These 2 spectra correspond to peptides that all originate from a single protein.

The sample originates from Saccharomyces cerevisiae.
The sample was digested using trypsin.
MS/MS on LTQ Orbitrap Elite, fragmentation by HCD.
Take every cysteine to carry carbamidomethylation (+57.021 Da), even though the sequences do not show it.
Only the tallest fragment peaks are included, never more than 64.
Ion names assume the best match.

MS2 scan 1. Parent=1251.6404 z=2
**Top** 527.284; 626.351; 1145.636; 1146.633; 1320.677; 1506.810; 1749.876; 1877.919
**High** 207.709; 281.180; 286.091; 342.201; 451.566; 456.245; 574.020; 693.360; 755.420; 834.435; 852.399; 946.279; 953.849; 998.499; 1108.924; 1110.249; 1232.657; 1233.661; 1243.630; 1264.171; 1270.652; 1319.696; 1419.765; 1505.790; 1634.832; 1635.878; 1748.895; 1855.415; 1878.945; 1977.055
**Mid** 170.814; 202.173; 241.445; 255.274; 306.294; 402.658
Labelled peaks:
693.360 → y6
1145.636 → y10
1232.657 → y11
1319.696 → y12
1505.790 → y14
1634.832 → y15
1748.895 → y16
342.201 → b2
456.245 → b3
527.284 → b4
626.351 → b5
1270.652 → b11
1146.633 → y10 iso1
1233.661 → y11 iso1
Candidate peptides:
1. LK[Succinyl]NAVQNESVSSPIELNFDAVK 99%

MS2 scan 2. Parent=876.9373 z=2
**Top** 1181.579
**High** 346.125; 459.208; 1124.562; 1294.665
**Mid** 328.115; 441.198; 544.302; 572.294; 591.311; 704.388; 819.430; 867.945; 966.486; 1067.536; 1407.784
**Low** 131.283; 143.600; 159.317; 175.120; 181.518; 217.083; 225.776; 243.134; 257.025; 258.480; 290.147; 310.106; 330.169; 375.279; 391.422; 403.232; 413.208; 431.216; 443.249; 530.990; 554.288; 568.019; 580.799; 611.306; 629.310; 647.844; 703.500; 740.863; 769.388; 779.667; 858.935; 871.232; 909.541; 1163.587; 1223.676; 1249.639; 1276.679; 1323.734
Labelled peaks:
175.120 → y1
290.147 → y2
403.232 → y3
591.311 → y5
819.430 → y6
966.486 → y7
1067.536 → y8
1124.562 → y9
1181.579 → y10
1294.665 → y11
647.844 → y11²⁺
704.388 → y12²⁺
217.083 → b2
346.125 → b3
459.208 → b4
572.294 → b5
629.310 → b6
1163.587 → y10-H2O
1276.679 → y11-H2O
328.115 → b3-H2O
441.198 → b4-H2O
554.288 → b5-H2O
611.306 → b6-H2O
431.216 → a4
544.302 → a5
867.945 → p-H2O²⁺
243.134 → internal EL
330.169 → internal SEL
443.249 → internal SELL
Candidate peptides:
1. ESELLGGTFK[Succinyl]STLDR 99%

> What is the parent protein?
Cytochrome b-c1 complex subunit 2, mitochondrial (QCR2, P07257).

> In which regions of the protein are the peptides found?
ESELLGGTFKSTLDR (70-84), LKNAVQNESVSSPIELNFDAVK (323-344).

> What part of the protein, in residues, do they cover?
37 of 368 residues, which is 10%.